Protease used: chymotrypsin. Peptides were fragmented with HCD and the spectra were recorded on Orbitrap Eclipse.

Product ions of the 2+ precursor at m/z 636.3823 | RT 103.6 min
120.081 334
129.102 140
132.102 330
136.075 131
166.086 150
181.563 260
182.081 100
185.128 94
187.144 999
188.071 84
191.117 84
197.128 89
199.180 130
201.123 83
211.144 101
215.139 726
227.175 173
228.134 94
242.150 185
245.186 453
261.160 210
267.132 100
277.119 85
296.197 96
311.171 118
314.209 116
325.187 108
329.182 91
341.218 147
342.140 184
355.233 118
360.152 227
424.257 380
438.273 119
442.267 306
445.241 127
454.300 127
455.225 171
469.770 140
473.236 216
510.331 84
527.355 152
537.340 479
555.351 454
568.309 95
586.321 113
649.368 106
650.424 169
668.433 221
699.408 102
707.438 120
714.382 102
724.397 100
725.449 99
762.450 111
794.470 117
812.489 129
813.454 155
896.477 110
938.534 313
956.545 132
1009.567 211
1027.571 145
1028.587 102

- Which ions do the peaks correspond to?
  132.102: y1; 185.128: int(AL); 187.144: a2; 197.128: b2-H2O; 215.139: b2; 227.175: y2-H2O; 228.134: int(VGA); 242.150: int(GAL); 245.186: y2; 296.197: b3-H2O; 314.209: b3; 329.182: int(SGAI); 341.218: int(IVGA); 355.233: y4-H2O; 424.257: b5-H2O; 442.267: b5; 527.355: a6; 537.340: b6-H2O; 555.351: b6; 586.321: y7-H2O; 650.424: b7-H2O; 668.433: b7; 699.408: y8-H2O; 707.438: b8-H2O; 725.449: b8; 794.470: b9-H2O; 812.489: b9; 938.534: b11-H2O; 956.545: b11; 1009.567: b12-H2O; 1027.571: b12

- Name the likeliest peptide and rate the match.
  {"TIVGALIGSSGAIL": "firm, 99%"}